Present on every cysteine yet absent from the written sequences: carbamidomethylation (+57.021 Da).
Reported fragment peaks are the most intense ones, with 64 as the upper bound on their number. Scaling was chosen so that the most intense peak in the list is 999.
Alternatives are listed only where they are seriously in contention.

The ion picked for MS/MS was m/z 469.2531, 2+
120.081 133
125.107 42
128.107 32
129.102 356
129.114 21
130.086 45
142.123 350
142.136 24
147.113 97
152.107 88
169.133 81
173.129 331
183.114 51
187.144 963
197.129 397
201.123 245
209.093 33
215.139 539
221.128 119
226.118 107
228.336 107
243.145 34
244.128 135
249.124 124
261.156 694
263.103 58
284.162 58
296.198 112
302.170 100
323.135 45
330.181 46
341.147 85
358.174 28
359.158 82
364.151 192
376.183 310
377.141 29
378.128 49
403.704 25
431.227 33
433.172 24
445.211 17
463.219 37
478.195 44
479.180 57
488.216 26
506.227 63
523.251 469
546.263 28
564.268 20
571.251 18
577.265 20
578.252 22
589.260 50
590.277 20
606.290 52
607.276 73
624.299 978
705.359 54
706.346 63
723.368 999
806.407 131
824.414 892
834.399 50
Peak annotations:
120.081,immonium F
129.102,y1-H2O
130.086,y1-NH3
147.113,y1
173.129,int(TV-CO)
183.114,int(TV-H2O)
187.144,a2
197.129,b2-H2O
201.123,int(TV)
215.139,b2
221.128,int(TF-CO)
244.128,y2-H2O
249.124,int(TF)
284.162,int(TVT-H2O)
296.198,b3-H2O
302.170,int(TVT)
358.174,y3-H2O
359.158,y3-NH3
376.183,y3
403.704,y7-H2O^2
478.195,int(TFND)
506.227,y4-NH3
523.251,y4
606.290,y5-H2O
607.276,y5-NH3
624.299,y5
705.359,y6-H2O
706.346,y6-NH3
723.368,y6
806.407,y7-H2O
824.414,y7
Candidate: ITVTFNDK, probability 90%; else ITVTFDNK, probability 5%
Modifications: none
Elemental formula: C42H68N10O14
Calculated monoisotopic mass: 936.4916 Da
Error: +0.0 ppm
Share of listed intensity explained: 76%
Bonds covered: 6 of 7
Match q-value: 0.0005
Source protein: PilA1 (pilA1, D4P893)
Residues: 102-109

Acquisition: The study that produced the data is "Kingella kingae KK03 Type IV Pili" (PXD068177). Derived from Kingella kingae PYKK081. Proteomic identification of proteins in purified type IV pili from wild-type Kingella kingae strain KK03, used to find the minor pilins that make up the pilus. A single pilus preparation was analysed; the rest of the study used genetics, adherence, motility and transformation assays. Experimental condition: strain: KK03; genotype: wild type; material: purified type IV pili; medium: chocolate agar. The enzyme used for digestion was trypsin. Instrument for these spectra: Orbitrap Exploris 480.